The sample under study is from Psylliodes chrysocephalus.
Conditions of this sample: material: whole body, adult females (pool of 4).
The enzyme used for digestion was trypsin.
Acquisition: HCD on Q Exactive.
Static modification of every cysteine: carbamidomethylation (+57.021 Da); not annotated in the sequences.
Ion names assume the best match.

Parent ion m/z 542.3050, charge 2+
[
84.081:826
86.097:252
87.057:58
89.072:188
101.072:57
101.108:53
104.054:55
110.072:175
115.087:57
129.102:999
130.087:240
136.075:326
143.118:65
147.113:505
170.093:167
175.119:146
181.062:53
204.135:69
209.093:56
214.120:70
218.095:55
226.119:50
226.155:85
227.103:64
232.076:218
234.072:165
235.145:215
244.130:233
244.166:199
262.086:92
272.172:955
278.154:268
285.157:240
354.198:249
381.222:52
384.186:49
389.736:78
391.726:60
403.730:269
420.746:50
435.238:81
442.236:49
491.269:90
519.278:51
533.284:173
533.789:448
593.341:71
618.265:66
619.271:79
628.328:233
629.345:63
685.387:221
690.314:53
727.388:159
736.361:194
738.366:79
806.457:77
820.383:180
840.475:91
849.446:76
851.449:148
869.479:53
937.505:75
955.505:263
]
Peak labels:
147.113  y1 +K
278.154  y2 +M
491.269  y4 +NV
628.328  y5 +H
727.388  y6 +V
840.475  y7 +L
420.746  y7^2+
955.505  y8 +D
244.130  b2 +KD
593.341  b5 +LVH
354.198  b6^2+ +N
806.457  b7 +V
403.730  b7^2+
937.505  b8 +M
129.102  y1-H2O
130.087  y1-NH3
226.119  b2-H2O
227.103  b2-NH3
101.108  a1
533.789  p-NH3^2+
84.081  Imm-K-NH3
86.097  Imm-L/I
87.057  Imm-N
104.054  Imm-M
110.072  Imm-H
Matches:
1. KDLVHNVMK (99%)
Modifications: none
Mass error: +4.4 ppm
Measured neutral mass: 1082.595 Da
Order taken from the database: none